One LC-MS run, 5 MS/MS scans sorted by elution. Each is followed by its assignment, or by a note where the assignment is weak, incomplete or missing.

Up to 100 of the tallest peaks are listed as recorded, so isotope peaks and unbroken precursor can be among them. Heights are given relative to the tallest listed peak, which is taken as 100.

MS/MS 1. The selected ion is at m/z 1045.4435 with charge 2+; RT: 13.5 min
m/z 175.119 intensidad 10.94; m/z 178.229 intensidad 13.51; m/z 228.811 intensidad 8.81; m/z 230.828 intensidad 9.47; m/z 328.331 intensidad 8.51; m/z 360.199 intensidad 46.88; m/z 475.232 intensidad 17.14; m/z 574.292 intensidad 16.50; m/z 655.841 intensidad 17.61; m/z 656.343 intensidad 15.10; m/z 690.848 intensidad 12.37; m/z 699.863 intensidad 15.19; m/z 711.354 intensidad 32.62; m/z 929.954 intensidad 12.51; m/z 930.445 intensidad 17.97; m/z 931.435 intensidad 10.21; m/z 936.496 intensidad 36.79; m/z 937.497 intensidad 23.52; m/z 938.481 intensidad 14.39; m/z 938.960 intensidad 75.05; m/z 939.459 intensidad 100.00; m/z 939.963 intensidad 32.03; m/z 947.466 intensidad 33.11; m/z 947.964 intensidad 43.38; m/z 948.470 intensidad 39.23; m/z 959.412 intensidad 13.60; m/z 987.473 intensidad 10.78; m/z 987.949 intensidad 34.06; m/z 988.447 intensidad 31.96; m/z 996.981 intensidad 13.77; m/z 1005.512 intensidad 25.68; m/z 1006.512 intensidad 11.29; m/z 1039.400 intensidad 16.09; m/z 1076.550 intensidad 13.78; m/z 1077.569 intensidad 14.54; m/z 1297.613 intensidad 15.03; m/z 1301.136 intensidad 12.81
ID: QIASDS(+79.97)PHAS(+79.97)PKHVDANR
Estimated probability: 70%
Other contenders: QIAS(+79.97)DSPHAS(+79.97)PKHVDANR 20%
These differ only in where the modification sits.
Protein's organism: Mus musculus
What each peak is (top candidate): 175.119 y1, 360.199 y3, 475.232 y4, 574.292 y5, 655.841 y12-H3PO4²⁺, 656.343 y12-H3PO4²⁺ 13C, 711.354 y6, 936.496 y8, 937.497 y8 13C, 1005.512 y9-H3PO4, 1006.512 y9-H3PO4 13C, 1076.550 y10-H3PO4

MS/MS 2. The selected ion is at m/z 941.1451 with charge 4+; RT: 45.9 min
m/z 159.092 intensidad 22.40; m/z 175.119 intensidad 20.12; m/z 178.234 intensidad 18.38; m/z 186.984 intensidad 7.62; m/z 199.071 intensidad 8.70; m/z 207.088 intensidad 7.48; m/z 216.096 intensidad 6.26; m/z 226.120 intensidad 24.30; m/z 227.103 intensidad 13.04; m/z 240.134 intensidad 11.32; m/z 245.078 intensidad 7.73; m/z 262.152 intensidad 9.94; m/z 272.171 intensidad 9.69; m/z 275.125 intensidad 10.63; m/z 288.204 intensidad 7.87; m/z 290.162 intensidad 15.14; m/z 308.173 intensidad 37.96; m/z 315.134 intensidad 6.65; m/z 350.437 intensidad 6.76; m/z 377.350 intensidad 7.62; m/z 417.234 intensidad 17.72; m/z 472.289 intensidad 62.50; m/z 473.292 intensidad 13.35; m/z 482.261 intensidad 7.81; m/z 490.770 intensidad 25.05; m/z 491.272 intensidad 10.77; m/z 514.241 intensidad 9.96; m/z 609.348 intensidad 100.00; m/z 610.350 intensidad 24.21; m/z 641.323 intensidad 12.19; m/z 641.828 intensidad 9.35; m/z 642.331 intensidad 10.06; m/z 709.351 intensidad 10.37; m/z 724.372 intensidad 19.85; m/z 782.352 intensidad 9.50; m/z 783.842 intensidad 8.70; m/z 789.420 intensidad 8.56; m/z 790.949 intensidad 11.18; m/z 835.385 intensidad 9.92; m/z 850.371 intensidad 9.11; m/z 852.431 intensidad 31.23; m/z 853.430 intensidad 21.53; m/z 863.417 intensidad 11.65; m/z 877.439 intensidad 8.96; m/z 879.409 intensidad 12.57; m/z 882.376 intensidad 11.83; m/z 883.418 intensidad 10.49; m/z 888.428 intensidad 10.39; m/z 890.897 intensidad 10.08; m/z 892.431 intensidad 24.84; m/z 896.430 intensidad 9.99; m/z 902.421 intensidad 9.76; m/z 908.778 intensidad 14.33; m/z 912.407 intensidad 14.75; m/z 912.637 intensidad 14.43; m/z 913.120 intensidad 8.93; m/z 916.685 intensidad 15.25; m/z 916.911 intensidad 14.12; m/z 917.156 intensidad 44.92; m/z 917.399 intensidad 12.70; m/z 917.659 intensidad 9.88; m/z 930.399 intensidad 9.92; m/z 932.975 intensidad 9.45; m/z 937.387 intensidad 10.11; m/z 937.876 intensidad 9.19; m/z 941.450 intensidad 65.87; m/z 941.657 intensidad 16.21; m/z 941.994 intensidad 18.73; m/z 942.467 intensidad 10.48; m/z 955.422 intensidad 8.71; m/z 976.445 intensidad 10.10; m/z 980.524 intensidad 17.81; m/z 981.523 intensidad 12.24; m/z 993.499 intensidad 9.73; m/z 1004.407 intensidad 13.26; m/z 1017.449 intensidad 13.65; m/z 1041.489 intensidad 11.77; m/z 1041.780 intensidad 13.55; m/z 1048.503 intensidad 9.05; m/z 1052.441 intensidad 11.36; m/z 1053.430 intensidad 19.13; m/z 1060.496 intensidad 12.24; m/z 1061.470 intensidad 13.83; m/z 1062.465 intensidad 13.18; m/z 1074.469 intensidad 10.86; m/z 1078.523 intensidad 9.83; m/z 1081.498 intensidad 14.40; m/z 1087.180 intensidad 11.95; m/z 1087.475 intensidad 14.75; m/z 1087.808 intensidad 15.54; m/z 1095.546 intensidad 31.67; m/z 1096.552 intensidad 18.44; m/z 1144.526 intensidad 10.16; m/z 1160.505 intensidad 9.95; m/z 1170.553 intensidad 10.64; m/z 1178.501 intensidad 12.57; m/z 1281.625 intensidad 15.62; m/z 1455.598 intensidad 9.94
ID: IGHHSTSDDS(+79.97)SAYRS(+79.97)VDEVNYWDKQDHPISR
Estimated probability: 10%
Other contenders: IGHHSTSDDS(+79.97)S(+79.97)AYRSVDEVNYWDKQDHPISR 10%; IGHHSTSDDSS(+79.97)AYRS(+79.97)VDEVNYWDKQDHPISR 10%; IGHHSTS(+79.97)DDS(+79.97)SAYRSVDEVNYWDKQDHPISR 5%
These differ only in where the modification sits.
What each peak is (top candidate): 159.092 W immonium, 175.119 y1, 262.152 y2, 290.162 b3-H2O, 308.173 b3, 472.289 y4, 473.292 y4 13C, 482.261 y8-NH3²⁺, 490.770 y8²⁺, 491.272 y8²⁺ 13C, 609.348 y5, 610.350 y5 13C, 641.323 y10²⁺, 641.828 y10²⁺ 13C, 642.331 y10²⁺ 13C2, 724.372 y6, 835.385 b8, 852.431 y7, 853.430 y7 13C, 980.524 y8, 981.523 y8 13C, 1053.430 b19-H3PO4²⁺, 1078.523 y9-NH3, 1095.546 y9, 1096.552 y9 13C, 1281.625 y10, 1455.598 b24²⁺

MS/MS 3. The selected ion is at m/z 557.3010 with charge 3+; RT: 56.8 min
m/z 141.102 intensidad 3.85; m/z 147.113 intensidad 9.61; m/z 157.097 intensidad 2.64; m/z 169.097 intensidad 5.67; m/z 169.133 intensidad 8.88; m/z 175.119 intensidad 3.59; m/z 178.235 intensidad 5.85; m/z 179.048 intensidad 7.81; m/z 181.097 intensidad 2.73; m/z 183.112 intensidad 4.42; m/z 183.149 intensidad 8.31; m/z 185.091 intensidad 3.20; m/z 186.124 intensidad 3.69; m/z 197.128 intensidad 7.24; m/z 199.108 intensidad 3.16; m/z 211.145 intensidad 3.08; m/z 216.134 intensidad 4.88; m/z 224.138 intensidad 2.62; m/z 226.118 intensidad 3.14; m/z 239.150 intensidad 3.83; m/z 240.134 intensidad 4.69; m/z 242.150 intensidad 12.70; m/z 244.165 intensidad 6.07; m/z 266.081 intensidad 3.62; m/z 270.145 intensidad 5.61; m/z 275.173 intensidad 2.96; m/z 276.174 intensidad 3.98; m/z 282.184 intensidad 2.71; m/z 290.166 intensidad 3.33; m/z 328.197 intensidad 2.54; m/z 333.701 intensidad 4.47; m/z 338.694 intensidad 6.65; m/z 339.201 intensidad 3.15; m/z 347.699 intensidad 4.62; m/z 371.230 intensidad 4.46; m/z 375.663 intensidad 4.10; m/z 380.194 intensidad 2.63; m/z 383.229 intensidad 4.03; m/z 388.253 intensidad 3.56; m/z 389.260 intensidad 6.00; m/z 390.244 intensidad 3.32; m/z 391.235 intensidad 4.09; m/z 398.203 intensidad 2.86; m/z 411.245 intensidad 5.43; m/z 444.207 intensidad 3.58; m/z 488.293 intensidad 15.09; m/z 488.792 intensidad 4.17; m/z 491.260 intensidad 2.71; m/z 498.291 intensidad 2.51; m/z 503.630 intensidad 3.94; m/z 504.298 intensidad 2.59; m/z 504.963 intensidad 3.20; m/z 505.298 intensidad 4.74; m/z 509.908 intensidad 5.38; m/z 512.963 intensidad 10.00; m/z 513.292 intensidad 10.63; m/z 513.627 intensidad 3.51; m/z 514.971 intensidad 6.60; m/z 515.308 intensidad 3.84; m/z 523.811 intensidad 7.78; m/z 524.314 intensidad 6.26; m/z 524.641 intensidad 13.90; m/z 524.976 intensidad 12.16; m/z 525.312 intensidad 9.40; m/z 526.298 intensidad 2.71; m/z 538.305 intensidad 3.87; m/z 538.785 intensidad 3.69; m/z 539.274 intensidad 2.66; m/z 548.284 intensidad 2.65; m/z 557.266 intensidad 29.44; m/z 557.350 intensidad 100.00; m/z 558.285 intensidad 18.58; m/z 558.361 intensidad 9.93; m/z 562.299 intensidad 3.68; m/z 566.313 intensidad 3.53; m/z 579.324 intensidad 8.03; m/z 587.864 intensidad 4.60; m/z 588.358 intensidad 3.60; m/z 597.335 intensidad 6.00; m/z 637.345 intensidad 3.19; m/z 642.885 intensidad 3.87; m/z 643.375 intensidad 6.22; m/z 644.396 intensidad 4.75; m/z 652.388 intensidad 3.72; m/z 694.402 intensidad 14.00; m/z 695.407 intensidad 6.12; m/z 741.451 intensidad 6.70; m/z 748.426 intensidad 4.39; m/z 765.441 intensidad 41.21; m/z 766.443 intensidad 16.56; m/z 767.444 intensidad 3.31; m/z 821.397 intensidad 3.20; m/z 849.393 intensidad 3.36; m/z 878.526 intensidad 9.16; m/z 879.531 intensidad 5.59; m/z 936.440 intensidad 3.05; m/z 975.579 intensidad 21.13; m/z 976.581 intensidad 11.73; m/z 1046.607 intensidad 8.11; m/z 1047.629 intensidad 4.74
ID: S(+79.97)SIQKAPIAFRPFK
Estimated probability: 65%
Other contenders: SS(+79.97)IQKAPIAFRPFK 35%
These differ only in where the modification sits.
Protein's organism: Mus musculus
What each peak is (top candidate): 147.113 y1, 270.145 b3-H3PO4, 282.184 internal API, 328.197 internal QKA, 391.235 y3, 398.203 b4-H3PO4, 488.293 y8²⁺, 488.792 y8²⁺ 13C, 513.292 b10-H3PO4²⁺, 523.811 y9²⁺, 524.314 y9²⁺ 13C, 524.641 precursor-H3PO4³⁺, 524.976 precursor-H3PO4³⁺ 13C, 525.312 precursor-H3PO4³⁺ 13C2, 526.298 b5-H3PO4, 587.864 y10²⁺, 597.335 b6-H3PO4, 643.375 y11-NH3²⁺, 694.402 y5, 695.407 y5 13C, 765.441 y6, 766.443 y6 13C, 767.444 y6 13C2, 878.526 y7, 879.531 y7 13C, 975.579 y8, 976.581 y8 13C, 1046.607 y9

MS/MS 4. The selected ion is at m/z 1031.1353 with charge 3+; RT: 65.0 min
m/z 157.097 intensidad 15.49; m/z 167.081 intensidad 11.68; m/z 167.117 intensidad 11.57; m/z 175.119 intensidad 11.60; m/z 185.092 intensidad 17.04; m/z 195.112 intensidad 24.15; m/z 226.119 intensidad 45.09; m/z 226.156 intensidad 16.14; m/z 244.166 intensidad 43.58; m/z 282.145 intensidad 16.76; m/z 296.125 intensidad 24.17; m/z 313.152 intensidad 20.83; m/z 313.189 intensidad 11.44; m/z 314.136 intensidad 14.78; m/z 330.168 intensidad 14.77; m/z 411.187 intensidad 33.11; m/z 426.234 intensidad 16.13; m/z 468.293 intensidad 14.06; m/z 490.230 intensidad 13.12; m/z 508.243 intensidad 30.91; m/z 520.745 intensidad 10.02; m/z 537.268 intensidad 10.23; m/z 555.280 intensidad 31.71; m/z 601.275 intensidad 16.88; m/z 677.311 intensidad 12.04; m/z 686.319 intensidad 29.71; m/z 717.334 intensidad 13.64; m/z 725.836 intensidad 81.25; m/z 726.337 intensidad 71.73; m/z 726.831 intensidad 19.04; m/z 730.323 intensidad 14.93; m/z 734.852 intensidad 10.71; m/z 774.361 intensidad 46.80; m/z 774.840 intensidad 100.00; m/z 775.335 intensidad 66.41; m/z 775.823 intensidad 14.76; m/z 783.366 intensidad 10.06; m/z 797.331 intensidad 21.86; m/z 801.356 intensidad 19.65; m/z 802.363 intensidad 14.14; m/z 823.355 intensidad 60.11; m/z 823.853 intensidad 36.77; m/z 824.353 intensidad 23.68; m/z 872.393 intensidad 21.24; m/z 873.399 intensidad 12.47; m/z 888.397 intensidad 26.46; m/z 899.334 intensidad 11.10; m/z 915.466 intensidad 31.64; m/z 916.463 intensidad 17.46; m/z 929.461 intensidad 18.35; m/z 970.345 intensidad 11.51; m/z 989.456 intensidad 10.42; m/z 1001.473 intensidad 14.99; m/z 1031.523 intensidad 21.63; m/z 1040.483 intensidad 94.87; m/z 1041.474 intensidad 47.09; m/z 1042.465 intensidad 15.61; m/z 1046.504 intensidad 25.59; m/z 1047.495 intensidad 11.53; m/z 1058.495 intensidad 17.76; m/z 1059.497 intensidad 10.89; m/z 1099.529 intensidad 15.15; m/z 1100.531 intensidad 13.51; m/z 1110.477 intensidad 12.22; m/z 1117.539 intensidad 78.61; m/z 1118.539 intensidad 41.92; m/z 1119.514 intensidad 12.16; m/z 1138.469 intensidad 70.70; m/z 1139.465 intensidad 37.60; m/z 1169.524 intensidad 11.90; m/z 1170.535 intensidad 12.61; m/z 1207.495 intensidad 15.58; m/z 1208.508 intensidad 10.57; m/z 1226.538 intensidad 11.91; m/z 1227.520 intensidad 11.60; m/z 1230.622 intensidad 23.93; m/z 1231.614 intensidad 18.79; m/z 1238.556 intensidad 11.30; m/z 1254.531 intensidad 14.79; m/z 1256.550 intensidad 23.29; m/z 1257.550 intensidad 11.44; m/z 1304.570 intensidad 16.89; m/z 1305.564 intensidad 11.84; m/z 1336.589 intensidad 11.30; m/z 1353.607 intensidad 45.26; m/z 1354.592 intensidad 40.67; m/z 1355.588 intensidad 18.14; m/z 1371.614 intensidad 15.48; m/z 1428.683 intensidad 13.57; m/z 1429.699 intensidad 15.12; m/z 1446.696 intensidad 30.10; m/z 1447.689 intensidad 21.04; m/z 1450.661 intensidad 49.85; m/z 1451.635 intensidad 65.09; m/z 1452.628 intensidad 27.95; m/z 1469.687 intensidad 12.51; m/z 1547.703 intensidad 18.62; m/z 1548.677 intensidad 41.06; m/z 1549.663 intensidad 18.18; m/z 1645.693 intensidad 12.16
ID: KTPQSLEMMAIESPPPSEPAAAEC(+57.02)QS(+79.97)PK
Estimated probability: 99%
Other contenders: -
Monoisotopic mass: 3090.3749 Da
Protein's organism: Mus musculus
Residues the ladder does not order: K1-M8, E12-S13, P14-E18, P19-A21, A22-S26, P27-K28
What each peak is: 157.097 y3-H3PO4²⁺, 167.081 internal SP-H2O, 167.117 internal PP-CO, 185.092 internal SP, 195.112 internal PP, 226.119 internal PQ, 226.156 y2-H2O, 244.166 y2, 282.145 internal SPP, 296.125 internal ESP-H2O, 313.152 internal PQS, 313.189 y3-H3PO4, 314.136 internal ESP, 330.168 internal SLE, 411.187 internal ESPP, 426.234 internal PQSL, 508.243 internal PPPSE, 520.745 y10-H3PO4²⁺, 555.280 internal PQSLE, 601.275 y5-H3PO4, 677.311 y13-H3PO4²⁺, 686.319 internal PQSLEM, 725.836 y14-H3PO4²⁺, 726.337 y14-H3PO4²⁺ 13C, 730.323 y6-H3PO4, 774.361 y15-H3PO4²⁺, 801.356 y7-H3PO4, 802.363 y7-H3PO4 13C, 823.355 y15²⁺, 823.853 y15²⁺ 13C, 824.353 y15²⁺ 13C2, 872.393 y8-H3PO4, 873.399 y8-H3PO4 13C, 899.334 y7, 915.466 b8, 916.463 b8 13C, 1040.483 y10-H3PO4, 1046.504 b9, 1099.529 b10-H2O, 1100.531 b10-H2O 13C, 1117.539 b10, 1118.539 b10 13C, 1138.469 y10, 1139.465 y10 13C, 1169.524 y11-H3PO4, 1170.535 y11-H3PO4 13C, 1230.622 b11, 1256.550 y12-H3PO4, 1257.550 y12-H3PO4 13C, 1353.607 y13-H3PO4, 1428.683 b13-H2O, 1446.696 b13, 1447.689 b13 13C, 1450.661 y14-H3PO4, 1645.693 y15

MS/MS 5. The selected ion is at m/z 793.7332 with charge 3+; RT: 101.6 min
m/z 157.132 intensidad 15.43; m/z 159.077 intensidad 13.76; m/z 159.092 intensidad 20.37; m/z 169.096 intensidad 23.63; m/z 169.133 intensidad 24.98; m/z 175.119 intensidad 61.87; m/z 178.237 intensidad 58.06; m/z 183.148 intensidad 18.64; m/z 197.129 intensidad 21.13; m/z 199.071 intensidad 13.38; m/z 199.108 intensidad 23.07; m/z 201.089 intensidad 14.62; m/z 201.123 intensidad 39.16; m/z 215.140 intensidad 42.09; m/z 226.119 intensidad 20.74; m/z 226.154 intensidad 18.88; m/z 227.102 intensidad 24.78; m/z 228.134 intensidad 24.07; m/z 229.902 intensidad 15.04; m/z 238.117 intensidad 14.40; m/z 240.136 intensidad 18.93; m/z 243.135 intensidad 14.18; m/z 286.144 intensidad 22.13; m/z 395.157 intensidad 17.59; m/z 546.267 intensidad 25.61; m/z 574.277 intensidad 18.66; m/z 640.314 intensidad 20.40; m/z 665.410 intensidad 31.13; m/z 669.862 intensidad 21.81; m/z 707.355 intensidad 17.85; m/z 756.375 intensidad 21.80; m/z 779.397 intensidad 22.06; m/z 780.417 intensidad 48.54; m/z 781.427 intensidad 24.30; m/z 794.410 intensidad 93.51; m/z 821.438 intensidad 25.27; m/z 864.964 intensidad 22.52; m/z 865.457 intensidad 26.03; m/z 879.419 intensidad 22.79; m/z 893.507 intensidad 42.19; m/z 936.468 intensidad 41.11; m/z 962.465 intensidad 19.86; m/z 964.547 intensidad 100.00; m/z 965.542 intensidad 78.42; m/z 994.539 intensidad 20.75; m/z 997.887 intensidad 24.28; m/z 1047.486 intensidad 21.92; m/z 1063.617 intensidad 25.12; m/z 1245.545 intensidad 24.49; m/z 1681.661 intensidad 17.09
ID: QWPS(+79.97)PGALDVNAVALDTLLYR
Estimated probability: 90%
Other contenders: -
Monoisotopic mass: 2378.1672 Da
Protein's organism: Mus musculus
Residues the ladder does not order: Q1-N11, T17-Y20
What each peak is: 159.092 W immonium, 175.119 y1, 226.119 internal PGA, 665.410 y5, 780.417 y6, 781.427 y6 13C, 893.507 y7, 964.547 y8, 965.542 y8 13C, 1063.617 y9, 1245.545 b11

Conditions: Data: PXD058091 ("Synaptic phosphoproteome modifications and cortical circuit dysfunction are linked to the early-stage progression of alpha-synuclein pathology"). Sample: Mus musculus. The sample: strain: C57; material: sensorimotor cortex homogenate; treatment: monomeric alpha-synuclein (control); time: 3 months post-injection; extract: phosphopeptide enrichment (PolyMAC). Digestion: trypsin. Tandem mass spectra were obtained on Orbitrap Fusion Lumos by means of HCD fragmentation.